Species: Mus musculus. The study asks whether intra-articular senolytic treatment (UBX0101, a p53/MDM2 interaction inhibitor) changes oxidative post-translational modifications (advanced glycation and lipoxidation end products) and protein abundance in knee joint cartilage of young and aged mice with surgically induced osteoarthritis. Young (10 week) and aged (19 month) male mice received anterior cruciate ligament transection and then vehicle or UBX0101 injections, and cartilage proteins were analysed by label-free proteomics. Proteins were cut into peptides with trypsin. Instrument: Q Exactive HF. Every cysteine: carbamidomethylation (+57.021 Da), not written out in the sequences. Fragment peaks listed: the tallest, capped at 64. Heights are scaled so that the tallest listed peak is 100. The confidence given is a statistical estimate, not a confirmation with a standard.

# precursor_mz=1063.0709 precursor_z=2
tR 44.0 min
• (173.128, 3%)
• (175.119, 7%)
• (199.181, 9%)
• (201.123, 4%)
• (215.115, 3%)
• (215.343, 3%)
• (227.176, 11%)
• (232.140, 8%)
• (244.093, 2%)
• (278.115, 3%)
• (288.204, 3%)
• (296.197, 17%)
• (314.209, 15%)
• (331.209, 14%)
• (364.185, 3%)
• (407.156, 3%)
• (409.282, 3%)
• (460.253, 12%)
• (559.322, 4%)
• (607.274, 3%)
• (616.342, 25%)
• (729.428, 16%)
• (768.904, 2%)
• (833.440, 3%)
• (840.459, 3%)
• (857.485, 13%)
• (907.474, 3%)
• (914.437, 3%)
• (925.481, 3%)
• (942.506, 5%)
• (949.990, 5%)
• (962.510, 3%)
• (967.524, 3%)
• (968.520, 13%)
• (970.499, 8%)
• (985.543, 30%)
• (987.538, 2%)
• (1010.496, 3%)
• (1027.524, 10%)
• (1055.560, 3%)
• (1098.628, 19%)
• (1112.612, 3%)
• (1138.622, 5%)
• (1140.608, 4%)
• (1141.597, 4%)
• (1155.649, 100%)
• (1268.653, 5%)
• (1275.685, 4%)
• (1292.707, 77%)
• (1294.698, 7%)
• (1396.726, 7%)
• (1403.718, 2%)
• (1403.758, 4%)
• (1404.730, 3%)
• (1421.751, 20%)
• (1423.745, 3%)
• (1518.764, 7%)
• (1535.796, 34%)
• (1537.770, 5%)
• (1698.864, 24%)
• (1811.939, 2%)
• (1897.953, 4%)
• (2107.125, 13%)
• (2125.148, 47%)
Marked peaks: y1 +R (175.119), y2 +G (232.140), y3 +V (331.209), y4 +E (460.253), y5 +V (559.322), y6 +G (616.342), y7 +L (729.428), y8 +Q (857.485), y9 +Q (985.543), y10 +I (1098.628), y11 +G (1155.649), y12 +H (1292.707), y13 +E (1421.751), y14 +N (1535.796), y15 +Y (1698.864), y16 +L (1811.939), y17^2 +S (949.990), b2 +LL (227.176), b3 +S (314.209), b7 (833.440), b8 +H (970.499), b9 +G (1027.524), b10 +I (1140.608), b11 +Q (1268.653), b12 +Q (1396.726), y2-NH3 (215.115), y8-NH3 (840.459), y9-H2O (967.524), y9-NH3 (968.520), y11-NH3 (1138.622), y12-NH3 (1275.685), y13-NH3 (1404.730), y14-NH3 (1518.764), b3-H2O (296.197), b4-H2O (409.282), b9-NH3 (1010.496), a2 (199.181), a8 (942.506), a10 (1112.612), prec (2125.148), int(LS-CO) (173.128), int(LS) (201.123), int(NE) (244.093), int(YN) (278.115), int(SLY) (364.185), int(YNE) (407.156)
Proposed sequence: LLSLYNEHGIQQLGVEVGR (confident, 99%)
Mods: none
Molecular formula: C94H153N27O29
Theoretical neutral mass: 2124.1328 Da
Cleavages seen: 17 of 18
Order not fixed by the main ion series: none